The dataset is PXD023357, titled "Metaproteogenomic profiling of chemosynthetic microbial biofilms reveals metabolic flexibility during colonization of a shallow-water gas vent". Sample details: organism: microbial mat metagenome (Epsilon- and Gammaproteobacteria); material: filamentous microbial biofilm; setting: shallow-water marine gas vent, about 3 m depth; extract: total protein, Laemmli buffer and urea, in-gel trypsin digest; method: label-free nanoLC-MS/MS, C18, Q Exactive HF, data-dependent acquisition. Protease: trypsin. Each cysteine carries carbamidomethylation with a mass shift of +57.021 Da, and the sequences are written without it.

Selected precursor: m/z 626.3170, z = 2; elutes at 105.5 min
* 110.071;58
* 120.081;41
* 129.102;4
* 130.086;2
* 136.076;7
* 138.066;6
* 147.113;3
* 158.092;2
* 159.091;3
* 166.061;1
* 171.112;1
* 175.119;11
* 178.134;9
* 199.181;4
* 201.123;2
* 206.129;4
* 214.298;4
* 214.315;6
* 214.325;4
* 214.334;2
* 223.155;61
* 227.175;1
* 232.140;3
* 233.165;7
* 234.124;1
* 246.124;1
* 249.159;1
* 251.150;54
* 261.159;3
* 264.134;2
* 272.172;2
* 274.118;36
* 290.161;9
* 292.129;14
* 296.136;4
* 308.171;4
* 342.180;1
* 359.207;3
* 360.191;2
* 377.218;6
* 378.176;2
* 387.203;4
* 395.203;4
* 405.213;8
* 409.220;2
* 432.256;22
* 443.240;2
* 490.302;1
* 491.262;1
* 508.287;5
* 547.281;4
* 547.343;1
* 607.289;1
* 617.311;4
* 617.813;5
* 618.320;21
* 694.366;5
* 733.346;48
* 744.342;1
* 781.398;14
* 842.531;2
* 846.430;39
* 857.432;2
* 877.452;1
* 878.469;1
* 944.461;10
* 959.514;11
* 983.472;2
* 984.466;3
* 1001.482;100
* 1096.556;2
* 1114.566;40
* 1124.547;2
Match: HLGYSWLYGR - confident
Mods: none
Chemical formula: C60H82N16O14
Calculated monoisotopic mass: 1250.6196 Da
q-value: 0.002
Neutral mass: 1250.619 Da
Peptide ends: one end was not made by the enzyme
Order not shown by the fragments: none
Peak annotations: 1001.482 -> y8, 223.155 -> a2, 110.071 -> imm(H), 251.150 -> b2, 1114.566 -> y9, 274.118 -> int. SW, 781.398 -> y6, 175.119 -> y1, 944.461 -> y7, 290.161 -> b3-H2O, 136.076 -> imm(Y), 694.366 -> y5, 508.287 -> y4, 617.813 -> precursor-H2O^2+ iso1, 617.311 -> precursor-H2O^2+, 387.203 -> int. SWL, 308.171 -> b3, 395.203 -> y3, 159.091 -> imm(W), 232.140 -> y2, 378.176 -> y3-NH3, 983.472 -> y8-H2O, 158.092 -> y1-NH3, 857.432 -> b7, 1096.556 -> y9-H2O, 744.342 -> b6, 246.124 -> int. SW-CO, 171.112 -> int. LG, 491.262 -> y4-NH3